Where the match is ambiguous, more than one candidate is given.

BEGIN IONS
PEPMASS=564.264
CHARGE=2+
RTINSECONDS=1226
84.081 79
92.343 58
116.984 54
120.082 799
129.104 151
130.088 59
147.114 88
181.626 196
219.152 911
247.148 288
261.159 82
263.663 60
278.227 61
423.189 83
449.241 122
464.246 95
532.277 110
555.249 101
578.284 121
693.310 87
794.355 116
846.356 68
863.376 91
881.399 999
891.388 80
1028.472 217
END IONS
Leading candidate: VFSTDESTNK, confident, 99%
Mods: none
Calculated monoisotopic mass: 1126.5142 Da
Explained intensity: 81%
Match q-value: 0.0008
Stretches of unproven order: S7-T8
Fragment annotation:
  147.11 y1
  261.16 y2
  449.24 y4
  578.28 y5
  693.31 y6
  794.36 y7
  881.40 y8
  1028.47 y9
  247.15 b2
  129.10 y1-18
  130.09 y1-17
  863.38 y8-18
  219.15 a2
  84.08 K-17 immonium
  120.08 F immonium

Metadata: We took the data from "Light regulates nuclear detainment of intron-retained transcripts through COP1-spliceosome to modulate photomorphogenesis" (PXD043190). Sample source (organism): Arabidopsis thaliana. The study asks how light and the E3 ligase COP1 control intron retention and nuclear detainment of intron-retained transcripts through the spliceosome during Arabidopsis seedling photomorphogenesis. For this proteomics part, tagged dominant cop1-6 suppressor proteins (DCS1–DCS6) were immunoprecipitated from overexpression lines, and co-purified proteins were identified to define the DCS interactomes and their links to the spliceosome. Recorded for this sample: genotype: DCS2 overexpression (YFP tag); treatment: immunoprecipitation bait DCS2 (YFP tag). Peptides were produced with trypsin as the protease. Fragmentation was carried out by HCD, with Orbitrap Fusion as the instrument.